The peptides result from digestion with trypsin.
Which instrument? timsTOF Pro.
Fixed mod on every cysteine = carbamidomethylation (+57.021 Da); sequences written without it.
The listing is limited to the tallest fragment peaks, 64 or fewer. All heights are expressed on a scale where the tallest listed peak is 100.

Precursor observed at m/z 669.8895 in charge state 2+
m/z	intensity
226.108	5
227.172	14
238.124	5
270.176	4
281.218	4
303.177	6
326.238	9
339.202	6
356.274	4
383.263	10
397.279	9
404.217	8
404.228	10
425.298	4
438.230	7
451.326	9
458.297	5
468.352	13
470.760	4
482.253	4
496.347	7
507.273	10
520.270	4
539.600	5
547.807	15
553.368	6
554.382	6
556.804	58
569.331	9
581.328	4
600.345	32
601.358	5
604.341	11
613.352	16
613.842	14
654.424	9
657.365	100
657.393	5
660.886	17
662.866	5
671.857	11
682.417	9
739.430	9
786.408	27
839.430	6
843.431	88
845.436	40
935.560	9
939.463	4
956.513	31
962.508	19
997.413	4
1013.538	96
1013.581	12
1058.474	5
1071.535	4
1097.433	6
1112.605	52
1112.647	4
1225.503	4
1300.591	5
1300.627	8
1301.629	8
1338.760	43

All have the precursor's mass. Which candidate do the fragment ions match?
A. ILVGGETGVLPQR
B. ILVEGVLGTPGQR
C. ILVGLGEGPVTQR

Final answer: C, ILVGLGEGPVTQR. Matches (b and y ions) = 11 for A, 8 for B and 20 for C.

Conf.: firm, 99%
Ions assigned:
303.177,y2
404.228,y3
600.345,y5
657.365,y6
786.408,y7
843.431,y8
956.513,y9
1013.538,y10
507.273,y10^2
1112.605,y11
556.804,y11^2
613.352,y12^2
227.172,b2
326.238,b3
383.263,b4
496.347,b5
553.368,b6
682.417,b7
739.430,b8
935.560,b10
547.807,y11-18^2
604.341,y12-18^2
468.352,a5
660.886,precursor-18^2